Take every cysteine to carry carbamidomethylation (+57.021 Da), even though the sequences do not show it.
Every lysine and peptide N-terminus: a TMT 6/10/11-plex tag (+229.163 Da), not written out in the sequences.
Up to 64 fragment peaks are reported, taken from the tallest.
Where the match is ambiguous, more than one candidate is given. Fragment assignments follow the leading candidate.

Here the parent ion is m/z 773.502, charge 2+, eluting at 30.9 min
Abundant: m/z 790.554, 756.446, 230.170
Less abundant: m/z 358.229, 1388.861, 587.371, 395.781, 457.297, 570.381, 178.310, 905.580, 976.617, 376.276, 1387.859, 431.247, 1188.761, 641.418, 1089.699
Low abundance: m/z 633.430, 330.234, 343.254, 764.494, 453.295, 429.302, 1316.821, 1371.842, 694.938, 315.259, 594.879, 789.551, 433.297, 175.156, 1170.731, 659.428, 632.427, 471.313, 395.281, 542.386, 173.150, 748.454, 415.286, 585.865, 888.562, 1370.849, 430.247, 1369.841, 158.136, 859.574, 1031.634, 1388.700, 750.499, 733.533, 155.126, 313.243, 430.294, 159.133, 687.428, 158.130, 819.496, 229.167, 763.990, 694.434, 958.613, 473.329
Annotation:
376.276 y1 +K
733.533 y2 +K
790.554 y3 +G
905.580 y4 +N(+0.98)
453.295 y4(2+)
976.617 y5 +A
1089.699 y6 +L
1188.761 y7 +V
358.229 b1 +Q
457.297 b2 +V
570.381 b3 +L
641.418 b4 +A
756.446 b5 +N(+0.98)
1170.731 b7 +GK
585.865 b7(2+)
888.562 y4-NH3
330.234 a1
429.302 a2
542.386 a3
764.494 precursor-H2O(2+)
415.286 internal GK
230.170 tag ion
Best candidate: QVLAN(+0.98)GKK, 99%
Molecular formula: C61[13C]12H127N14[15N]3O18
Intensity explained: 60%
Measured neutral mass: 1544.989 Da
Residues whose order the peaks leave open: none

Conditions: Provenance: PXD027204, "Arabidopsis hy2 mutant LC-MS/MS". Species sampled: Arabidopsis thaliana. The digest was prepared with trypsin. Instrument = Orbitrap Fusion Lumos; fragmentation = HCD.